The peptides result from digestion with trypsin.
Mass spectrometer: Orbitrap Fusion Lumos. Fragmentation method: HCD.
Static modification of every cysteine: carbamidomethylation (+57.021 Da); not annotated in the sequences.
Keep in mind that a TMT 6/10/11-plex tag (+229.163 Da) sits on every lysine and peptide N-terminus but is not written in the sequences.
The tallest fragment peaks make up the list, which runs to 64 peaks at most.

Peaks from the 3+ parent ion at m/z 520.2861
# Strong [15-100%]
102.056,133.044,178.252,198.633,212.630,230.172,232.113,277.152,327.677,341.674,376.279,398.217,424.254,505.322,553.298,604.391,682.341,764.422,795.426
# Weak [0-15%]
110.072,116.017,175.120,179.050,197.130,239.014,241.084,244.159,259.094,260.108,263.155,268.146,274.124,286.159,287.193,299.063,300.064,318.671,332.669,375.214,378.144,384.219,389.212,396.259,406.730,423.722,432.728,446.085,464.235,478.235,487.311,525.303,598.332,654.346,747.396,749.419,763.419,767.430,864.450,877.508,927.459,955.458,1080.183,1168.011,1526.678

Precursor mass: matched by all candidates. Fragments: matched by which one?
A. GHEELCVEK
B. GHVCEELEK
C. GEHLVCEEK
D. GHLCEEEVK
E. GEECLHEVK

Answer: A (GHEELCVEK). How many b and y ions match? 16 for A, 5 for B, 5 for C, 7 for D and 5 for E.

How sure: 0.99
Assignments:
102.056,imm. E
110.072,imm. H
133.044,imm. C(cam)
212.630,b2^2
230.172,cleaved tag
232.113,internal CV-28
241.084,internal EE-18
244.159,y2-18^2
259.094,internal EE
260.108,internal CV
268.146,b3-18^2
274.124,internal LC
277.152,b3^2
287.193,b1
332.669,b4-18^2
341.674,b4^2
376.279,y1
389.212,b5-18^2
396.259,a2
398.217,b5^2
424.254,b2
478.235,b6^2
487.311,y2-18
505.322,y2
525.303,a3
553.298,b3
604.391,y3
654.346,a4
682.341,b4
747.396,y4-17
764.422,y4
767.430,a5
795.426,b5
877.508,y5
927.459,a6
955.458,b6